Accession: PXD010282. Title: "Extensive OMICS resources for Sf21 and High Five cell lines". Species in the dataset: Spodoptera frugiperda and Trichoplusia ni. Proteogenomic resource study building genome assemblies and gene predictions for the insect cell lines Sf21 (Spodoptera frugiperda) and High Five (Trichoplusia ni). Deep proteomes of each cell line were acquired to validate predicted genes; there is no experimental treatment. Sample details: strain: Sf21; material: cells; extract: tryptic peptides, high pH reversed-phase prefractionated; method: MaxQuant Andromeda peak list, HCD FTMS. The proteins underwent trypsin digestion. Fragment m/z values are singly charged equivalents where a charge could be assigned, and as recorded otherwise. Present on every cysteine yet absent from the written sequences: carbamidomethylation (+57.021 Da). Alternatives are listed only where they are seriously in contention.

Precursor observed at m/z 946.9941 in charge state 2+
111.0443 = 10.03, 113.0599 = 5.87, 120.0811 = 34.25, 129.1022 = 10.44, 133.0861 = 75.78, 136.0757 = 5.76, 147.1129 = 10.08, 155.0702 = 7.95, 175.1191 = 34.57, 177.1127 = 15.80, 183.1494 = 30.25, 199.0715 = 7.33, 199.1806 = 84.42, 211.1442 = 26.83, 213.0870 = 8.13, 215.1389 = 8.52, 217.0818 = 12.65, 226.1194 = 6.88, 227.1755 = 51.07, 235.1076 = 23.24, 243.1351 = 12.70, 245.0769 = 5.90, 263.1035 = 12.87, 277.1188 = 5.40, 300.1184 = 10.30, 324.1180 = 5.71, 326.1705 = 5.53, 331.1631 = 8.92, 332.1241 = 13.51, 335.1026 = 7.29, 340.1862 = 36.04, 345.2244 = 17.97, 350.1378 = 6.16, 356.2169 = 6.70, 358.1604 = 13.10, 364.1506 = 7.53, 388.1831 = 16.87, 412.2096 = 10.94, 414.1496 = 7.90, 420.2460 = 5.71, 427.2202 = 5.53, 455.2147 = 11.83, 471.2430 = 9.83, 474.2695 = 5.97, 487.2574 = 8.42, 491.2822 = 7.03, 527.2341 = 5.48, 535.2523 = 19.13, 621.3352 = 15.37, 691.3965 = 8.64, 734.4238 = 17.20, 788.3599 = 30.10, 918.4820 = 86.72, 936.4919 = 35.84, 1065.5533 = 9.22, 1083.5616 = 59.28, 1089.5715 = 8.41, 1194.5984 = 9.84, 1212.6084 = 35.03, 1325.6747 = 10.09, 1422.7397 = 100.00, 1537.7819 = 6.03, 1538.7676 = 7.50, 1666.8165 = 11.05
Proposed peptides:
#1 ILEDPLEFW[Oxidation]LFEAVR 0.90
Modified residues: oxidation on W9
Chemical formula: C91H133N19O25
Error: +0.9 ppm
Bonds covered: 12 of 14
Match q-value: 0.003
Measured neutral mass: 1891.974 Da
Order taken from the database: A13-V14
Fragment annotation: 120.0811 is imm(F) | 175.1191 is y1+ | 183.1494 is internal PL-CO | 199.1806 is a2+ | 211.1442 is internal PL | 213.0870 is internal DP | 215.1389 is internal LE-CO | 217.0818 is internal ED-CO | 227.1755 is b2+ | 243.1351 is internal LE | 245.0769 is internal ED | 277.1188 is internal EF | 326.1705 is internal DPL | 340.1862 is internal PLE | 345.2244 is y3+ | 356.2169 is b3+ | 358.1604 is internal LED | 455.2147 is internal LEDP | 471.2430 is b4+ | 474.2695 is y4+ | 487.2574 is internal PLEF | 621.3352 is y5+ | 734.4238 is y6+ | 918.4820 is y7-H2O+ | 936.4919 is y7+ | 1065.5533 is y8-H2O+ | 1083.5616 is y8+ | 1194.5984 is y9-H2O+ | 1212.6084 is y9+ | 1325.6747 is y10+ | 1422.7397 is y11+ | 1537.7819 is y12+ | 1666.8165 is y13+